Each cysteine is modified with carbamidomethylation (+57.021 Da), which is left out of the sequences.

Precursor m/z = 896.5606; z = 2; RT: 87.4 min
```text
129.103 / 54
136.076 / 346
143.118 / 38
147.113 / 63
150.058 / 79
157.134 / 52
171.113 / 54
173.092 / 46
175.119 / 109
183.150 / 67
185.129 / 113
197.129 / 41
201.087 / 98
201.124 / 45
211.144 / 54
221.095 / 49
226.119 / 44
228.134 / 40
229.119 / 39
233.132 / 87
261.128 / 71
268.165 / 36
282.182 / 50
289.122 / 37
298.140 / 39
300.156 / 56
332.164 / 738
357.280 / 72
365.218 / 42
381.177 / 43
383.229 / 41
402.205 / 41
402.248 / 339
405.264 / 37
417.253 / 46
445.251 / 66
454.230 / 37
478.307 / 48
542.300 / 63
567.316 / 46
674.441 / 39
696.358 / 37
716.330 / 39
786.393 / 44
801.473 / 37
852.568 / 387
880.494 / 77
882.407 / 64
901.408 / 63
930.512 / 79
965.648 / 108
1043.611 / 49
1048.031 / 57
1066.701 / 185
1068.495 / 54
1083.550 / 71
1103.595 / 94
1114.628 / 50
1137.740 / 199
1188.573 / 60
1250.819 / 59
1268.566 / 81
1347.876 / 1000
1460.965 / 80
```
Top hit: ALM[Oxidation]LPIATLPVAALLLR [secure]
Chemical formula: C84H150N20O20S | Calculated mass: 1791.1056 Da | Error: +0.6 ppm | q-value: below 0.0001 | From protein: PTS N-acetyl-D-glucosamine transporter (GPY51_11950, A0A6L9JJD3) | Location: 13-29 | Neutral mass: 1791.107 Da
Annotation:
1347.876 y13
332.164 b3
852.568 y8
1137.740 y11
1066.701 y10
185.129 b2
175.119 y1
965.648 y9
233.132 int(LM[Oxidation]-28)
1460.965 y14
261.128 int(LM[Oxidation])
183.150 int(LP-28)
445.251 b4
542.300 b5
1250.819 y12
171.113 int(VA)
211.144 int(LP)
157.134 a2
282.182 int(PIA)
478.307 b5-64
417.253 a4
173.092 int(AT)
383.229 int(PIAT)
197.129 int(PV)
674.441 y13^2
143.118 int(VA-28)
268.165 b3-64

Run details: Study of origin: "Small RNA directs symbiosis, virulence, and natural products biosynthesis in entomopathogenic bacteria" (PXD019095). Biological source: Photorhabdus laumondii. The protease here was trypsin. Mass spectrometer: Q Exactive.